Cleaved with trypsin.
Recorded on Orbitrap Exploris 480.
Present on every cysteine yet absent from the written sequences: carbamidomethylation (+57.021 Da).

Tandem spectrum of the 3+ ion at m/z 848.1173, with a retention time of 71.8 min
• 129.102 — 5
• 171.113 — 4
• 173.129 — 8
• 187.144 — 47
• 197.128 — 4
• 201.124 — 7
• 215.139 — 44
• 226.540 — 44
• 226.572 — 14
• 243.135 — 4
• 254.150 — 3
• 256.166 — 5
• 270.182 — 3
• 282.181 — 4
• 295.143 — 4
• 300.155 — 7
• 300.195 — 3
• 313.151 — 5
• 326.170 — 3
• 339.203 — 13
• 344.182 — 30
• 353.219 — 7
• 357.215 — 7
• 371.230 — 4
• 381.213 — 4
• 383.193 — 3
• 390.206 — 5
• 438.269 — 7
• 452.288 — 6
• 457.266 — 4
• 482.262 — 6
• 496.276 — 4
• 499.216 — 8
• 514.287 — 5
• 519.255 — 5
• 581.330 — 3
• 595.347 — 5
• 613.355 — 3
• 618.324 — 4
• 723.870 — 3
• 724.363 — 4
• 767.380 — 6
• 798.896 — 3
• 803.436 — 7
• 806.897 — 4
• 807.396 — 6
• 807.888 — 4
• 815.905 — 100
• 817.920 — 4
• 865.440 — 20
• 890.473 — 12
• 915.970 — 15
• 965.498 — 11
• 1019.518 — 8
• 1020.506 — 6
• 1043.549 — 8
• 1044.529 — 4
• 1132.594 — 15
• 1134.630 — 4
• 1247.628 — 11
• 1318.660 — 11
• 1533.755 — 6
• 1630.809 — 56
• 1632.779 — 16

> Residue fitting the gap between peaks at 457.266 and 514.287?
Observed 57.021, residue mass 57.021, matched to glycine (G).

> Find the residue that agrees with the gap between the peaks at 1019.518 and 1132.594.
The peaks are 113.076 apart, matching leucine or isoleucine (L/I) with residue mass 113.084.

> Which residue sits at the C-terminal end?
Arginine, written R.

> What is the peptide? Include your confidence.
TIEIGVVTVPSQADLESGKVEGTGR
Chance of being right: 0.99

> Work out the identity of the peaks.
171.11 (int IG), 173.13 (int VT-28), 187.14 (a2), 197.13 (b2-18), 201.12 (int VT), 215.14 (b2), 243.14 (int IE), 256.17 (int GVV), 270.18 (int IGV), 282.18 (int VVT-18), 295.14 (int PSQ-18), 300.16 (int EIG), 300.20 (int VVT), 313.15 (int PSQ), 326.17 (b3-18), 339.20 (int KVE-18), 344.18 (b3), 357.22 (int KVE), 390.21 (y4), 457.27 (b4), 496.28 (b5-18), 499.22 (int PSQAD), 514.29 (b5), 519.26 (y5), 595.35 (b6-18), 613.36 (b6), 618.32 (y6), 723.87 (y14^2), 767.38 (y15^2), 803.44 (y8), 806.90 (y16-18^2), 807.40 (y16-17^2), 815.91 (y16^2), 865.44 (y17^2), 890.47 (y9), 915.97 (y18^2), 965.50 (y19^2), 1019.52 (y10), 1043.55 (y21^2), 1132.59 (y11), 1247.63 (y12), 1318.66 (y13), 1533.76 (y15), 1630.81 (y16)

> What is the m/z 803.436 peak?
m/z 803.436 is assigned as y8, that is, the last 8 residues (GKVEGTGR), charge 1+.